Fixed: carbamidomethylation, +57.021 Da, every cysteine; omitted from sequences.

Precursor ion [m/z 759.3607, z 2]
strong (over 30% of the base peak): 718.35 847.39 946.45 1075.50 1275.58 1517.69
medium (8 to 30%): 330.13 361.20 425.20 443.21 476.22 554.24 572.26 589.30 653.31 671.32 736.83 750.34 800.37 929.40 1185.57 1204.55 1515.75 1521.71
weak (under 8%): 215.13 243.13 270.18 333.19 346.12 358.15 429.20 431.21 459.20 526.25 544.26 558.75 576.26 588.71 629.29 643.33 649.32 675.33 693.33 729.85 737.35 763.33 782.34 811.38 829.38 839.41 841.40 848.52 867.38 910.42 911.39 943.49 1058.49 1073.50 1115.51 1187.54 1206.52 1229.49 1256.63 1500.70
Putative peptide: ELAEEVEEIDWR (0.99)
Share of listed intensity explained: 79% | Bond coverage: 9 of 11 | Precursor neutral mass: 1516.707 Da | Termini: one end was not made by the enzyme
Matched peaks: [(215.13, "a2"), (243.13, "b2"), (330.13, "int AEE"), (361.20, "y2"), (425.20, "b4-H2O"), (429.20, "int AEEV"), (443.21, "b4"), (459.20, "y3-NH3"), (476.22, "y3"), (544.26, "a5"), (554.24, "b5-H2O"), (572.26, "b5"), (589.30, "y4"), (629.29, "y10-H2O²⁺"), (643.33, "a6"), (653.31, "b6-H2O"), (671.32, "b6"), (718.35, "y5"), (750.34, "p-H2O²⁺"), (782.34, "b7-H2O"), (800.37, "b7"), (829.38, "y6-H2O"), (847.39, "y6"), (911.39, "b8-H2O"), (929.40, "b8"), (946.45, "y7"), (1058.49, "y8-NH3"), (1075.50, "y8"), (1187.54, "y9-NH3"), (1204.55, "y9"), (1275.58, "y10"), (1517.69, "p")]

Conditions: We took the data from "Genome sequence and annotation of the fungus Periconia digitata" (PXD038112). The biological source of the sample is Periconia digitata. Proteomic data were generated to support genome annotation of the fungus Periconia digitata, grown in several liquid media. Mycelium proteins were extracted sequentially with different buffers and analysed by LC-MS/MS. Mycelium ground in liquid nitrogen, sequential Tris/NaCl/urea/guanidine extraction, reduction, alkylation, trypsin digestion, C18 cleanup; nanoUHPLC timsTOF Pro PASEF DDA, Aurora C18 column, 57 min gradient. Sample conditions: strain: Y3 (CNCM I-4278); material: mycelium. Digest: trypsin. Measurements were performed with timsTOF Pro as the instrument.